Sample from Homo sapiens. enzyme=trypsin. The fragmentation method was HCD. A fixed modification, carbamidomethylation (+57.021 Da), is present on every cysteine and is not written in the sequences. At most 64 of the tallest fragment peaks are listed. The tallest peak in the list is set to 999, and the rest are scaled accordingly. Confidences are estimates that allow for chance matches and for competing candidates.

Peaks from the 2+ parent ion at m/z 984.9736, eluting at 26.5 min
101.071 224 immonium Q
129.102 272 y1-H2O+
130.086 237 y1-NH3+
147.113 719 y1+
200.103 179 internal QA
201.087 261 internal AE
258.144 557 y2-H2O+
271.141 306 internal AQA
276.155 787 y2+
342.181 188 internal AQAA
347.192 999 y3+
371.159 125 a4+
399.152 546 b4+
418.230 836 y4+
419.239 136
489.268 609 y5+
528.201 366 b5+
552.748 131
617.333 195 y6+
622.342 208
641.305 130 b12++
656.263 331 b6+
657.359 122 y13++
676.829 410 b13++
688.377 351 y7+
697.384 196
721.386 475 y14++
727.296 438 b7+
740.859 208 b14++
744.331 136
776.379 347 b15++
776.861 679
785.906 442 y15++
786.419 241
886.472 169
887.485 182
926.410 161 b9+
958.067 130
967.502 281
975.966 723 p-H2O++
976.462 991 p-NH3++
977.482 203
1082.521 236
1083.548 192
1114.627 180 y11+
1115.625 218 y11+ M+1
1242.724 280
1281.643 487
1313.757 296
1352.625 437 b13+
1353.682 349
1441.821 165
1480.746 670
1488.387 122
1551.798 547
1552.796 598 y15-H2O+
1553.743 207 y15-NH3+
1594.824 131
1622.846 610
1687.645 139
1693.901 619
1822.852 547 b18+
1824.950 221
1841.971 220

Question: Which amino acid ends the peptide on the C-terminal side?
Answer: K = lysine.

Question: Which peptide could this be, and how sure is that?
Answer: {"[Gln->pyro-Glu]-QSAEEQAQARAQAQAAAEK": "confident, 99%"}

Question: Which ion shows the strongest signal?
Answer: m/z: 347.192 | Ion: y3+ | Description: the last 3 residues (AEK), charge 1+

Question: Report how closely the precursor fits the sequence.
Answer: The error is +1.5 ppm relative to the theoretical m/z of 984.9721.

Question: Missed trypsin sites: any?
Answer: 1 altogether: after R10.

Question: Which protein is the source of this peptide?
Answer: Plectin (PLEC, Q15149), residues 2256 to 2274.